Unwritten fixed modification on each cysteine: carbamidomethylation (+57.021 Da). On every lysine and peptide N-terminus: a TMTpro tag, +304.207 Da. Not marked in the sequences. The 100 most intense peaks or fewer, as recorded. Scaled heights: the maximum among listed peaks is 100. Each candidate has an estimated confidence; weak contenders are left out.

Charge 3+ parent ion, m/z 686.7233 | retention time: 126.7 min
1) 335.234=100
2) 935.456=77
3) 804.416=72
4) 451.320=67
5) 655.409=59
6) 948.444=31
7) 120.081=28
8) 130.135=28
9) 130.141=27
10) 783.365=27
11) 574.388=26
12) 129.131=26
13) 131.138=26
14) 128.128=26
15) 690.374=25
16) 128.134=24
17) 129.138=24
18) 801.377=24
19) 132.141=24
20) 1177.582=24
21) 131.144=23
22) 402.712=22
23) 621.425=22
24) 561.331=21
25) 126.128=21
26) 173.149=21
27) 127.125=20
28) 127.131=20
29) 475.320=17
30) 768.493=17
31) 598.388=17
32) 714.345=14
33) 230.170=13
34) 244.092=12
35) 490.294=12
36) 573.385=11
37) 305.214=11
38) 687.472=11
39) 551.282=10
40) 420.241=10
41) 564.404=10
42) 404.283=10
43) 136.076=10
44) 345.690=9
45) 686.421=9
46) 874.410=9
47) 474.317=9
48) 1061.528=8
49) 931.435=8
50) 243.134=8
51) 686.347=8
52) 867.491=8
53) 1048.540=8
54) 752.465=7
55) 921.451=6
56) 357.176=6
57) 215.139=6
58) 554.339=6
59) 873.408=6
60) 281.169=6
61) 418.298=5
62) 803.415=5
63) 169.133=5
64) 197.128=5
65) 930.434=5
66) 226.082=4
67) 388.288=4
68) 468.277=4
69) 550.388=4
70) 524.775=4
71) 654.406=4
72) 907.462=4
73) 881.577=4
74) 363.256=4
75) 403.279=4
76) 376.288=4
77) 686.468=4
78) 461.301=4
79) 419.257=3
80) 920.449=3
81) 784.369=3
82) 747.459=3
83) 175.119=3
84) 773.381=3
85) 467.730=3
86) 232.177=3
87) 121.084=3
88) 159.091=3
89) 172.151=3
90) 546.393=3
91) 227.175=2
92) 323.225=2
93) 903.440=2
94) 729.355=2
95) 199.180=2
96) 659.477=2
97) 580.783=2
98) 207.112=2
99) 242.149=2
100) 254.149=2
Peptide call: NAAENMLEILGFK
Estimated confidence: 0.99
Other candidates: n/a
PTMs: only the fixed ones
Monoisotopic mass: 2057.1476 Da
Measured neutral mass: 2057.148 Da
Order not shown by the fragments: none
Interpreted peaks: 120.081 imm F; 121.084 imm F M+1; 126.128 tag reporter; 127.125 tag reporter; 127.131 tag reporter; 128.128 tag reporter; 128.134 tag reporter; 129.131 tag reporter; 129.138 tag reporter; 130.135 tag reporter; 130.141 tag reporter; 131.138 tag reporter; 131.144 tag reporter; 132.141 tag reporter; 199.180 int IL-CO; 215.139 int LE-CO; 226.082 int EN-H2O; 227.175 int IL; 243.134 int LE; 244.092 int EN; 305.214 intact tag; 419.257 b1+; 451.320 y1+; 490.294 b2+; 561.331 b3+; 598.388 y2+; 655.409 y3+; 690.374 b4+; 768.493 y4+; 804.416 b5+; 881.577 y5+; 907.462 a6+; 935.456 b6+; 1048.540 b7+; 1177.582 b8+
Likely interfering peptide: DMYSFLQDMGLK (3+), giving 551.282 b2+; 564.404 y2+; 621.425 y3+; 714.345 b3+; 752.465 y4+; 801.377 b4+; 867.491 y5+; 948.444 b5+; 1061.528 b6+

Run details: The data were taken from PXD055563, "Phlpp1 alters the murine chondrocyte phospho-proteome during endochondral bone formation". The sample is from Mus musculus. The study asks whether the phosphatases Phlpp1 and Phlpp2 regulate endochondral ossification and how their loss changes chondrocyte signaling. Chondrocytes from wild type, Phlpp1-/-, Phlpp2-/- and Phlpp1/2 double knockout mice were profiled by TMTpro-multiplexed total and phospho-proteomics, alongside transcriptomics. Enzyme used for proteolysis: trypsin. The instrument used was Orbitrap Fusion Lumos.